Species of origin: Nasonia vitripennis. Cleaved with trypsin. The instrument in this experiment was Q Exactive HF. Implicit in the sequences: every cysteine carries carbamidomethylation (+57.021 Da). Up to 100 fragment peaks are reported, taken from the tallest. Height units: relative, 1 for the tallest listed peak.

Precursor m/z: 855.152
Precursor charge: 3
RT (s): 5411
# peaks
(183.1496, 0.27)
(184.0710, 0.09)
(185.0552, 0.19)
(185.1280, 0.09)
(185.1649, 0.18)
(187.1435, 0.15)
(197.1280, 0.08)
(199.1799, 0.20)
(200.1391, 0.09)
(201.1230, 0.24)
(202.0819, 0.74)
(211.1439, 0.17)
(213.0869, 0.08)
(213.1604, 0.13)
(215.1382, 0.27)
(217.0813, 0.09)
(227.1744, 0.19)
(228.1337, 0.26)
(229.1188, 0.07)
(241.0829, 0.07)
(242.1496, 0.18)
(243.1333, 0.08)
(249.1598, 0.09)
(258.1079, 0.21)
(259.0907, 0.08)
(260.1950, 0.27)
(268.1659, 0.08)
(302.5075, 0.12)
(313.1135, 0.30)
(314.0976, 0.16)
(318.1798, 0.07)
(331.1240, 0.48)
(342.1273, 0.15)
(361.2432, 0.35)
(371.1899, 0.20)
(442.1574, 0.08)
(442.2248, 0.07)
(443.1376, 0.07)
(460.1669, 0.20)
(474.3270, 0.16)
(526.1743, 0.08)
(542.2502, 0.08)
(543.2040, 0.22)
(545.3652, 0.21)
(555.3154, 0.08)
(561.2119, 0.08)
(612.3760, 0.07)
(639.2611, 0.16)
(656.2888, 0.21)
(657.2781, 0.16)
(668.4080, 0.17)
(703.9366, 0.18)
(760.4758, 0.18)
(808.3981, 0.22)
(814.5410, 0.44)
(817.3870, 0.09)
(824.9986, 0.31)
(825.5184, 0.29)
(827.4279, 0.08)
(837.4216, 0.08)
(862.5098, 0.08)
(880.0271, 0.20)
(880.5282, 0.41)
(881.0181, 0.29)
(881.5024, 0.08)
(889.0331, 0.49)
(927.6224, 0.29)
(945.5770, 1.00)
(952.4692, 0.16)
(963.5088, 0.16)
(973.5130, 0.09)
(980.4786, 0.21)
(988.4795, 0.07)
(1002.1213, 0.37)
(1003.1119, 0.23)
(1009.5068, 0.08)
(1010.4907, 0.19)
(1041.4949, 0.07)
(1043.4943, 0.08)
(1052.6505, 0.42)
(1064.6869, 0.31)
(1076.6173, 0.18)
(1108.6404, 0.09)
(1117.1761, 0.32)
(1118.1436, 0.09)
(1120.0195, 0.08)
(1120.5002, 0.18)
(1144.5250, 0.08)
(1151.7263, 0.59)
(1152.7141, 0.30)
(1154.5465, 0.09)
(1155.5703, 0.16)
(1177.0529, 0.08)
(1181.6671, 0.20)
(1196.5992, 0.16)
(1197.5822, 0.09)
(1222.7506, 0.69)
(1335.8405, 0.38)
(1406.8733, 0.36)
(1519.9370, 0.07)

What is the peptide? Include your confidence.
NSEETLLQELALASHLGLVAITIK
ID confidence: 99%

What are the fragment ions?
184.0710  b2-H2O
185.0552  b2-NH3
185.1280  internal LA
185.1649  internal LV-CO
187.1435  internal TL-CO
197.1280  internal TL-H2O
199.1799  internal LL-CO
202.0819  b2
213.1604  internal LV
215.1382  internal TL
217.0813  internal SE
227.1744  internal LL
241.0829  internal EE-H2O
242.1496  internal LQ
243.1333  internal EL
258.1079  internal QE
259.0907  internal EE
260.1950  y2
313.1135  b3-H2O
314.0976  b3-NH3
331.1240  b3
361.2432  y3
371.1899  internal LQE
442.1574  b4-H2O
443.1376  b4-NH3
460.1669  b4
474.3270  y4
543.2040  b5-H2O
545.3652  y5
561.2119  b5
656.2888  b6-H2O
657.2781  b6-NH3
703.9366  y14++
760.4758  y15++
814.5410  y8
824.9986  y16++
880.0271  y17-H2O++
880.5282  y17-NH3++
889.0331  y17++
927.6224  y9
945.5770  y18++
1002.1213  y19++
1052.6505  y20++
1064.6869  y10
1108.6404  y21-NH3++
1117.1761  y21++
1151.7263  y11
1181.6671  y22++
1222.7506  y12
1335.8405  y13
1406.8733  y14
1519.9370  y15